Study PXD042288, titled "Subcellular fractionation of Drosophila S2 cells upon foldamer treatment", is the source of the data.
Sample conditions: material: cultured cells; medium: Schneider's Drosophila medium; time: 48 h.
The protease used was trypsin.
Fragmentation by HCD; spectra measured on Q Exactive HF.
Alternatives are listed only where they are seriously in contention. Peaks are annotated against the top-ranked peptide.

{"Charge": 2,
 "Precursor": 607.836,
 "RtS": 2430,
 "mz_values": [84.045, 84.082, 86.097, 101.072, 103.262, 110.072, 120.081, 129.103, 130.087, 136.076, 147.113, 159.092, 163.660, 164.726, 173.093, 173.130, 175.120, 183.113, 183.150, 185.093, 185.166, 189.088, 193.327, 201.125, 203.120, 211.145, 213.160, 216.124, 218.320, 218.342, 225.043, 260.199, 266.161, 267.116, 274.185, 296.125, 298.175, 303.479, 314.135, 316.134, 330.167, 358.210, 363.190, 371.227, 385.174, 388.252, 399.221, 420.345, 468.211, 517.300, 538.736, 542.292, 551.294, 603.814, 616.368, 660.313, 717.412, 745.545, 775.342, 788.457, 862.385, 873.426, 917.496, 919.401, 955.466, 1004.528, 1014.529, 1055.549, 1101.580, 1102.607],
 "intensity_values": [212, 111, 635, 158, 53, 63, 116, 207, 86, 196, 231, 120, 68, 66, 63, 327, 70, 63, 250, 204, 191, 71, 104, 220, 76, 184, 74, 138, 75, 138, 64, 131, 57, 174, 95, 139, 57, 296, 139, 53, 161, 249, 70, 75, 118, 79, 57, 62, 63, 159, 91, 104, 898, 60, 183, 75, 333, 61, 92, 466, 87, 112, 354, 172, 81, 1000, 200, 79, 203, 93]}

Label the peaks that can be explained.
147.113 (y1), 260.199 (y2), 388.252 (y3), 517.300 (y4), 616.368 (y5), 717.412 (y6), 788.457 (y7), 917.496 (y8), 1004.528 (y9), 1101.580 (y10), 551.294 (y10^2), 211.145 (b2), 298.175 (b3), 955.466 (b9), 129.103 (y1-18), 130.087 (y1-17), 371.227 (y3-17), 542.292 (y10-18^2), 183.150 (a2), 173.093 (internal AT), 173.130 (internal TV-28), 183.113 (internal TV-18), 185.093 (internal PS), 201.125 (internal TV), 296.125 (internal PSE-18), 314.135 (internal PSE), 330.167 (internal TVE), 385.174 (internal PSEA), 84.045 (imm E-18), 84.082 (imm K-17), 86.097 (imm L/I), 101.072 (imm Q)

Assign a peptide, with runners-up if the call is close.
LPSEATVEQLK (confident)

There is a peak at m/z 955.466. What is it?
The peak at m/z 955.466 belongs to b9, i.e. the first 9 residues (LPSEATVEQ), charge 1+.

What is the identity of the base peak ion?
For m/z 1004.528, the assignment is y9: the last 9 residues (SEATVEQLK), charge 1+.

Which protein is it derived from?
LP13643p (casp-RB, F0JAP4), residues 167 to 177; the same sequence is also encoded elsewhere (other genes: 1).

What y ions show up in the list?
y1, y2, y3, y4, y5, y6, y7, y8, y9 and y10.